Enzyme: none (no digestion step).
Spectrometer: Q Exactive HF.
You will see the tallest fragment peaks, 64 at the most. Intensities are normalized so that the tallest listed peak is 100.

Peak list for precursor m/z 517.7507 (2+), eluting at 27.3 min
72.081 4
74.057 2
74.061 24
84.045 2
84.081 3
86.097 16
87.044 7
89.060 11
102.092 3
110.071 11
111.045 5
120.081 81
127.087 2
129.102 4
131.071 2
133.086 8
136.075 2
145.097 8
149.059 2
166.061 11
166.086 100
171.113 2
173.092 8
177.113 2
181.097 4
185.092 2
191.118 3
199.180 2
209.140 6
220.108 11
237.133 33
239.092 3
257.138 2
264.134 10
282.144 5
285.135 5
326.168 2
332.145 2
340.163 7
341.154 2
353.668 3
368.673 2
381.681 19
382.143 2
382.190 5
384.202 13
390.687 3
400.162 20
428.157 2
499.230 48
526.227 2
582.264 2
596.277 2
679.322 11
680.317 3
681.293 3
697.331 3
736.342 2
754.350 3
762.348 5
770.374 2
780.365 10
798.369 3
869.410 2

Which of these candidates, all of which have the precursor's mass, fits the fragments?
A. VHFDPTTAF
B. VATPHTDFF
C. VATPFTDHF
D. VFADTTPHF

A. The b and y ions that match come to 8 for A, 3 for B, 3 for C and 2 for D.

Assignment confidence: 99%
Annotated peaks:
* 72.08 = Imm-V
* 74.06 = Imm-T
* 110.07 = Imm-H
* 120.08 = Imm-F
* 145.10 = internal TA-28
* 166.09 = y1
* 173.09 = internal TA
* 209.14 = a2
* 237.13 = b2
* 257.14 = internal HF-28
* 285.14 = internal HF
* 340.16 = b6-18^2
* 384.20 = b3
* 390.69 = b7-18^2
* 400.16 = internal HFD
* 499.23 = b4
* 596.28 = b5
* 679.32 = b6-18
* 697.33 = b6
* 780.37 = b7-18
* 798.37 = b7
* 869.41 = b8